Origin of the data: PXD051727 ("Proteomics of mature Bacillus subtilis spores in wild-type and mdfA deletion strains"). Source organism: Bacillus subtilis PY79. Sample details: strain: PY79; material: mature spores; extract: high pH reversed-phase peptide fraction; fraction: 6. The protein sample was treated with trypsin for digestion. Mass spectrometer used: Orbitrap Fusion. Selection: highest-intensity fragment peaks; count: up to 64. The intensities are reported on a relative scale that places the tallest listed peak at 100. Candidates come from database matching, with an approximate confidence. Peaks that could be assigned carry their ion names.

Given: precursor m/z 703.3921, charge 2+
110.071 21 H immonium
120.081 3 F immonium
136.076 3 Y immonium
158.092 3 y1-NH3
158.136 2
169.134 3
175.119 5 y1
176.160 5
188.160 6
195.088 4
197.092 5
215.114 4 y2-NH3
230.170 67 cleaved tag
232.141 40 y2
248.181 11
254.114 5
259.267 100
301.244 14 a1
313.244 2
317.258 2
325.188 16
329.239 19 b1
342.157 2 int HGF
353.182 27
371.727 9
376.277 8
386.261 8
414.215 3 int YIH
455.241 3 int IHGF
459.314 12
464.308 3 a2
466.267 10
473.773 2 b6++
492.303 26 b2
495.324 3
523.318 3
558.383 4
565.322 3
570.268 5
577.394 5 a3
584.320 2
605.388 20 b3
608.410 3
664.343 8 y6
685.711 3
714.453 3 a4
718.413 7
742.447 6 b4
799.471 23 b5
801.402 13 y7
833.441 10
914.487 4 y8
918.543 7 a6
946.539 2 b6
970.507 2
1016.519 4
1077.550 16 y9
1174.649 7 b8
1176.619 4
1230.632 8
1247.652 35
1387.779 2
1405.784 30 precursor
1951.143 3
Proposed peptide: [TMT6plex]-VYIHGFLDGR
Estimated probability: 0.99
Other contenders: n/a
Calculated monoisotopic mass: 1404.7717 Da
Mass error: -1.4 ppm
Share of listed intensity explained: 52%
Bonds covered: 8 of 9
Organism: Bacillus subtilis
Residues whose order the peaks leave open: L7-D8